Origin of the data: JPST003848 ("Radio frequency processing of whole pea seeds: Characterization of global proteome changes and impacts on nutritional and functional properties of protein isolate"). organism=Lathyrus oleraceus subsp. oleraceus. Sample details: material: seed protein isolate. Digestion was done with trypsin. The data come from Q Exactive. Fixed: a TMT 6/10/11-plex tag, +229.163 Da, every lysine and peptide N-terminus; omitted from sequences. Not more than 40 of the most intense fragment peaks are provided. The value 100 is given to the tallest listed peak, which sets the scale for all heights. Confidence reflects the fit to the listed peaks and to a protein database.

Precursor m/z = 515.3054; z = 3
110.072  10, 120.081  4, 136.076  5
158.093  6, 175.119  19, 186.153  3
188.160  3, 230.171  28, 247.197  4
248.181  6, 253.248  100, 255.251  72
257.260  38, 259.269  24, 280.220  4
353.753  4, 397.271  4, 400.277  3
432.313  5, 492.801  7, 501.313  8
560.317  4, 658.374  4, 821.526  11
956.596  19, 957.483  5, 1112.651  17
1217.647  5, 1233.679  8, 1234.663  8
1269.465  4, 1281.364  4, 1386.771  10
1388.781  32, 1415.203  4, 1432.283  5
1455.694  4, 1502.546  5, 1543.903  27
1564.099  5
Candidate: KFSYQTGVR
Posterior probability: 90%
PTMs: only the fixed ones; Elemental formula: C65[13C]8H116N16[15N]2O18; Calculated monoisotopic mass: 1542.8924 Da; Error: +1.3 ppm; Bonds covered: 5 of 8; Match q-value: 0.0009; From protein: RNA helicase (KIW84_052997, A0A9D4WP50); Species: Pisum sativum; Precursor neutral mass: 1542.894 Da; Order not shown by the fragments: F2-S3, T6-V8
Marked peaks: y1 at 175.119 | y5 at 560.317 | y8 at 957.483 | b3 at 821.526 | b4++ at 492.801 | b5 at 1112.651 | y1-NH3 at 158.093 | precursor at 1543.903 | Imm-F at 120.081 | Imm-Y at 136.076 | tag ion at 230.171